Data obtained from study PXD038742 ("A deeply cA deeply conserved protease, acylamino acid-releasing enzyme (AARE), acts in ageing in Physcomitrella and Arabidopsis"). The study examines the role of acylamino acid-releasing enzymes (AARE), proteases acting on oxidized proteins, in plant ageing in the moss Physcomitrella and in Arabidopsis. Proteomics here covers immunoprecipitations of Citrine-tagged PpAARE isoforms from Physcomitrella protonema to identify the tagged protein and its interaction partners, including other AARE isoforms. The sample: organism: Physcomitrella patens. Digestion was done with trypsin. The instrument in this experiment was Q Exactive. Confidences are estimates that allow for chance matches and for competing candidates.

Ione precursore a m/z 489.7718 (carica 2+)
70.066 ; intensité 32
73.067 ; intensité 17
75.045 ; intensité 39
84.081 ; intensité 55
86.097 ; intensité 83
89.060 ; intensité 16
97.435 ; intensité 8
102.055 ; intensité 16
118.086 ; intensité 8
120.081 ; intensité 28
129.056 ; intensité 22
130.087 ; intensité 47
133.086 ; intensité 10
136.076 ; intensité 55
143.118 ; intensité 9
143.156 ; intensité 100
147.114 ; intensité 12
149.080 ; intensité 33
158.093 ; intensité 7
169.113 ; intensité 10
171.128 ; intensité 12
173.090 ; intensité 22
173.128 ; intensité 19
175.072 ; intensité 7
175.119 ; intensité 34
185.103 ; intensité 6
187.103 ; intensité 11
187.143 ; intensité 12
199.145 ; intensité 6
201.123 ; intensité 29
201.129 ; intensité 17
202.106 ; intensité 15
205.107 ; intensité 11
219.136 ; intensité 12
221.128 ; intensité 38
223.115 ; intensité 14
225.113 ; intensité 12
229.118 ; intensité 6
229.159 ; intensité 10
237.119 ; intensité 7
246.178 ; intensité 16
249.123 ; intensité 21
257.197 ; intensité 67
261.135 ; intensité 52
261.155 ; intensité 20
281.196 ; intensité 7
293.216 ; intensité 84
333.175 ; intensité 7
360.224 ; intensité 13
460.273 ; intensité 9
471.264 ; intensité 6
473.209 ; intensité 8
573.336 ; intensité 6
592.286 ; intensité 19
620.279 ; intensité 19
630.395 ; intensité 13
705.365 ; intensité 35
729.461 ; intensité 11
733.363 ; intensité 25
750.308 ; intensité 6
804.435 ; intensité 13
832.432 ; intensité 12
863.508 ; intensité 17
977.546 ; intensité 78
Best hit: DSNRFLVK
Probability: 0.98
Chemical formula: C43H71N13O13; Calculated mass: 977.5294 Da; Precursor error: -0.4 ppm; Matched intensity: 27%; Precursor neutral mass: 977.529 Da
Peak identities: 147.114 (y(1)); 246.178 (y(2)); 863.508 (y(7)); 473.209 (b(4)); 620.279 (b(5)); 733.363 (b(6)); 832.432 (b(7)); 130.087 (y(1)-NH3); 175.072 (a(2)); 592.286 (a(5)); 705.365 (a(6)); 804.435 (a(7)); 84.081 (immonium K-NH3); 86.097 (immonium L/I); 120.081 (immonium F)